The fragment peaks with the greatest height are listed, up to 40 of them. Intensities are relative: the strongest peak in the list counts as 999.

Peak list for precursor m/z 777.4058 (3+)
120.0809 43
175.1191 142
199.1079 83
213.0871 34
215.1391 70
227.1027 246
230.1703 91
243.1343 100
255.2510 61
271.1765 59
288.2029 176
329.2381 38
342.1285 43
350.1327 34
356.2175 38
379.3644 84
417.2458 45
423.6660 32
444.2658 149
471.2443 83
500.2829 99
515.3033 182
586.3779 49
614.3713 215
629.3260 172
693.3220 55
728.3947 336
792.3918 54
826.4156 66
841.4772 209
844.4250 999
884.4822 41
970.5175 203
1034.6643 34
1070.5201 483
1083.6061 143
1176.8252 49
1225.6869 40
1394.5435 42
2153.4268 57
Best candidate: (+229.16)-VDAVDDPELLELVEM(+15.99)ELR
Match confidence: very strong
PTMs: a TMT 6/10/11-plex tag on the N-terminus and oxidation on M15
Chemical formula: C98[13C]4H169N22[15N]O36S
Precursor error: +1.3 ppm
Explained intensity: 90%
Bond coverage: 11 of 17
Protein: Elongation factor Tu (KIW84_032255, A0A9D4XX16)
Protein's organism: Pisum sativum
Measured neutral mass: 2329.196 Da
Order not fixed by the main ion series: P7-E8, L9-L12, E14-M15
Ions assigned:
mz,ion
175.1191,y1
199.1079,int. PE-CO
213.0871,int. DP
215.1391,int. EL-CO
227.1027,int. PE
230.1703,cleaved tag
243.1343,int. EL
271.1765,y2-NH3
288.2029,y2
329.2381,b1
342.1285,int. DPE
356.2175,int. ELL
417.2458,y3
444.2658,b2
471.2443,int. ELVE
500.2829,y4-CH4SO
515.3033,b3
586.3779,a4
614.3713,b4
629.3260,y5-CH4SO
693.3220,y5
728.3947,y6-CH4SO
792.3918,y6
826.4156,b6-H2O
841.4772,y7-CH4SO
844.4250,b6
970.5175,y8-CH4SO
1070.5201,b8
1083.6061,y9-CH4SO

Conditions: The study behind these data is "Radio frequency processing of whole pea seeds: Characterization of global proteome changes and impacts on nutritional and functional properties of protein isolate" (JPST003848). The sample was sourced from Lathyrus oleraceus subsp. oleraceus. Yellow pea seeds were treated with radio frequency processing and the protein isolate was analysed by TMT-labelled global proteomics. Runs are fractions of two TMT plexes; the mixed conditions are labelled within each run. Conditions of this sample: material: seed protein isolate. Digestion was done with trypsin. Spectra were acquired on Q Exactive.